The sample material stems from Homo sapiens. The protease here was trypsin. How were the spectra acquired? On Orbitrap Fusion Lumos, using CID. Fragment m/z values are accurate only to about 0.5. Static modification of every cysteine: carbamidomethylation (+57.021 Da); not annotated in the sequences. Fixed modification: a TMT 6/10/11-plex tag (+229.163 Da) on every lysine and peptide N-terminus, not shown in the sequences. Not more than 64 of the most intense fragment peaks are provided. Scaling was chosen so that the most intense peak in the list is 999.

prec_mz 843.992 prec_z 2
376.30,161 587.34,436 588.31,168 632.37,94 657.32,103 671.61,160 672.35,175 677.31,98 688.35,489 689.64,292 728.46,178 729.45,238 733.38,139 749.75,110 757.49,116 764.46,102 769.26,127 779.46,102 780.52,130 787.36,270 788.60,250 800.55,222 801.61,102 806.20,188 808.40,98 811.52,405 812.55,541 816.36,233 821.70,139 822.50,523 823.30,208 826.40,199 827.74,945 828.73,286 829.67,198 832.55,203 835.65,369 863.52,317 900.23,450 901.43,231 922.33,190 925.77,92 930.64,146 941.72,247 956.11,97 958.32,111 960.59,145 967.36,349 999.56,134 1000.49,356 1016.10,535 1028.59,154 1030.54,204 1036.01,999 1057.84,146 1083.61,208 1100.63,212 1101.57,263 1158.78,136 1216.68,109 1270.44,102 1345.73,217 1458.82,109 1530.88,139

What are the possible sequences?
- LEGQATAVTPNK: very high, 99%

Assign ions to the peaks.
376.30 y1
587.34 y3
588.31 y3 isotope
657.32 b4
688.35 y4
728.46 b5
787.36 y5
811.52 b6-H2O
900.23 b7
901.43 b7 isotope
999.56 b8
1030.54 y8
1083.61 b9-NH3
1100.63 b9
1158.78 y9

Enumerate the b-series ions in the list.
b4, b5, b7, b8 and b9.

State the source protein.
Oxysterol-binding protein-related protein 11 (OSBPL11, Q9BXB4), residues 19 to 30.